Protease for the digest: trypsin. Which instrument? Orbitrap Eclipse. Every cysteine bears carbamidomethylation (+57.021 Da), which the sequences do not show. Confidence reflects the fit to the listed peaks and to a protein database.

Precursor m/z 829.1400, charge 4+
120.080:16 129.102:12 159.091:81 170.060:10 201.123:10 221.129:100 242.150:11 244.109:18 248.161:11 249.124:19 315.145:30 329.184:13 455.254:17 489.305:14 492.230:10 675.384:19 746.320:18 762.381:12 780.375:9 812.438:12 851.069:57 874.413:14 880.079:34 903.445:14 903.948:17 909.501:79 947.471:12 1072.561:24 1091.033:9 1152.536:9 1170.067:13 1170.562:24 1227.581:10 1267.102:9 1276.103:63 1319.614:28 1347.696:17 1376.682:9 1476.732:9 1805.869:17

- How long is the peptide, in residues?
  A total of 28 residues.

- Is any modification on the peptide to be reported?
  The answer is no.

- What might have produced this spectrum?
  TFWGALSPDGTSCKPTMEFQYPHWLQTK
Chance of being right: 99%

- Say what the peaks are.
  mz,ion
248.161,y2+
489.305,y4+
675.384,y5+
812.438,y6+
909.501,y7+
455.254,y7++
1072.561,y8+
1347.696,y10+
1476.732,y11+
1805.869,y14+
903.445,y14++
1091.033,y17++
1170.067,y19++
780.375,y19+++
1227.581,y20++
1276.103,y21++
851.069,y21+++
1319.614,y22++
880.079,y22+++
249.124,b2+
492.230,b4+
129.102,y1-H2O+
1267.102,y21-H2O++
221.129,a2+
201.123,LS internal
242.150,LQ internal
244.109,WG internal
315.145,WGA internal
329.184,GALS internal
120.080,immonium F
159.091,immonium W
903.948,y14++ isotope
1170.562,y19++ isotope

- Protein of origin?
  Rhoptry neck protein RON8 (RON8, S8F1T4), residues 2797 to 2824.

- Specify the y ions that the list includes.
  y2, y4, y5, y6, y7, y8, y10, y11, y14, y17, y19, y20, y21 and y22.

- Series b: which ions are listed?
  b2 and b4.